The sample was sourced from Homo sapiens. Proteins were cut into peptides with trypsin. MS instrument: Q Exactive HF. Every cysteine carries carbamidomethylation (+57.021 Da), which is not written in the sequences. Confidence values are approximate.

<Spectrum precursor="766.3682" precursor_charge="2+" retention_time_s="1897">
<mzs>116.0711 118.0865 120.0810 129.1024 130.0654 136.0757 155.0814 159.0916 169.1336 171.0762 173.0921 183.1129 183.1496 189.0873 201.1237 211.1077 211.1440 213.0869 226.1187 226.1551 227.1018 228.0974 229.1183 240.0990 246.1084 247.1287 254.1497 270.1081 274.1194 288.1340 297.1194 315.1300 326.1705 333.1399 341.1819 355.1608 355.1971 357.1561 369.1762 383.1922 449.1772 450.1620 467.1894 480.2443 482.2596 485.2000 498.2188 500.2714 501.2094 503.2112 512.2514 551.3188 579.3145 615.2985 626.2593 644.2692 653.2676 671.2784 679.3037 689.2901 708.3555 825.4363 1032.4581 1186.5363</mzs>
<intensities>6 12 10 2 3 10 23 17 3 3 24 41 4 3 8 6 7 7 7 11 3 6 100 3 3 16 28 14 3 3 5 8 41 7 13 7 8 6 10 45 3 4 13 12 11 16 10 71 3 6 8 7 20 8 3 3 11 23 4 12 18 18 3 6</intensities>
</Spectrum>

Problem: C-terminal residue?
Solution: Valine [V].

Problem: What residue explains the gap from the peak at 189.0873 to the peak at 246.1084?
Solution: Between the peaks lies a gap of 57.0211, matching glycine (G), for which the residue mass is 57.0215.

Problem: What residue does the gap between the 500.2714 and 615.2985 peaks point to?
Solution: With a residue mass of 115.0269, aspartate (D) matches the gap of 115.0271.

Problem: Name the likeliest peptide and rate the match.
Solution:
- STGSSTWPLDPGVEV: 99%

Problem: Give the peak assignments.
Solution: {"y1": 118.0865, "imm(W)": 159.0916, "b2-H2O": 171.0762, "b2": 189.0873, "b3-H2O": 228.0974, "y2-H2O": 229.1183, "b3": 246.1084, "y2": 247.1287, "internal-PGV": 254.1497, "internal-DPG": 270.1081, "b4-H2O": 315.1300, "internal-PLD": 326.1705, "b4": 333.1399, "internal-DPGV": 369.1762, "internal-LDPG": 383.1922, "internal-PLDPG": 480.2443, "y5-H2O": 482.2596, "y5": 500.2714, "b6-H2O": 503.2112, "internal-WPLD": 512.2514, "internal-PLDPGV": 579.3145, "y6": 615.2985, "b7-H2O": 689.2901, "y8": 825.4363, "b10": 1032.4581, "b12": 1186.5363}

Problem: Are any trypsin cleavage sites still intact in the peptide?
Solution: It has none.

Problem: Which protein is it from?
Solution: Protein-arginine deiminase type-4 (PADI4, Q9UM07), residues 62 to 76.

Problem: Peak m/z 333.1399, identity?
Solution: The ion at m/z 333.1399 is b4, corresponding to the first 4 residues (STGS), charge 1+.

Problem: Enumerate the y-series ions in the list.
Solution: y1, y2, y5, y6 and y8.